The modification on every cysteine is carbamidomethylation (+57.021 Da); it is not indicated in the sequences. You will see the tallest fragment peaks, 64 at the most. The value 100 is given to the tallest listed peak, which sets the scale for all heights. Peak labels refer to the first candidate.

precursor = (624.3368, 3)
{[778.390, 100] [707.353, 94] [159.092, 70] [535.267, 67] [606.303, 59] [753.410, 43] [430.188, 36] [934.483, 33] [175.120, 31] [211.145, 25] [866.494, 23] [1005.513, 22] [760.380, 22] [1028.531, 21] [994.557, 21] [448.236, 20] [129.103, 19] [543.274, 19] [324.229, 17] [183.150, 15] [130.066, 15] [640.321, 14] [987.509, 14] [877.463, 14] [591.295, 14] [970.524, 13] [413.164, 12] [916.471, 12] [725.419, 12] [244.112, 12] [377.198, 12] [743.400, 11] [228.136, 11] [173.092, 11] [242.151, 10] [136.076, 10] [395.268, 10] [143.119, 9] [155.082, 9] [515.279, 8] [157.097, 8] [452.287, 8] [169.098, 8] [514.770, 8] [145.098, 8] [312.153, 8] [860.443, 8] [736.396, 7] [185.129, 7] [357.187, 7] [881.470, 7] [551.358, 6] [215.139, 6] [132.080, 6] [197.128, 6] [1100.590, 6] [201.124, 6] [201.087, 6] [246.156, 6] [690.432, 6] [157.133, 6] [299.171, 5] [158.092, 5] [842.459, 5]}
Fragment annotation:
| m/z | ion |
|---|---|
| 175.120 | y1 +R |
| 246.156 | y2 +A |
| 377.198 | y3 +M |
| 448.236 | y4 +A |
| 535.267 | y5 +S |
| 606.303 | y6 +A |
| 707.353 | y7 +T |
| 778.390 | y8 +A |
| 877.463 | y9 +V |
| 934.483 | y10 +G |
| 1005.513 | y11 +A |
| 244.112 | b2 +WG |
| 430.188 | b3 +W |
| 543.274 | b4 +L |
| 640.321 | b5 +P |
| 753.410 | b6 +L |
| 866.494 | b7 +L |
| 994.557 | b9 +AG |
| 158.092 | y1-NH3 |
| 760.380 | y8-H2O |
| 916.471 | y10-H2O |
| 987.509 | y11-H2O |
| 1100.590 | y12-H2O |
| 515.279 | a4 |
| 725.419 | a6 |
| 129.103 | int(GV-CO) |
| 145.098 | int(AT-CO) |
| 155.082 | int(AT-H2O) |
| 157.097 | int(GV) |
| 157.133 | int(LA-CO) |
| 173.092 | int(AT) |
| 183.150 | int(LP-CO) |
| 185.129 | int(LA) |
| 211.145 | int(LP) |
| 228.136 | int(AGV) |
| 242.151 | int(LAG) |
| 299.171 | int(AGVA) |
| 324.229 | int(LPL) |
| 395.268 | int(PLLA) |
| 452.287 | int(PLLAG) |
| 551.358 | int(PLLAGV) |
| 159.092 | immonium W |
Proposed sequence: WGWLPLLAGVATASAMAR
Est. probability: 99%
Formula: C87H135N23O21S
Mass error: -2.0 ppm
Intensity explained: 83%
Protein match: biotin--[biotin carboxyl-carrier protein] ligase (birA3, A0ABY3Z4K1)
Location: 115-132
Organism: Streptomyces rimosus
Precursor neutral mass: 1869.989 Da
Stretches of unproven order: W1-G2

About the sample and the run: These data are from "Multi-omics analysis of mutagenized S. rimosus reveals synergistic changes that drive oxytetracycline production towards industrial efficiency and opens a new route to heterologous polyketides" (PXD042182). This one is from Streptomyces rimosus subsp. rimosus. Conditions of this sample: material: cells. Protease used: trypsin. The experiment used Q Exactive HF as its mass spectrometer. Multiply charged fragments may be listed at their singly charged m/z, since the data were charge-deconvoluted.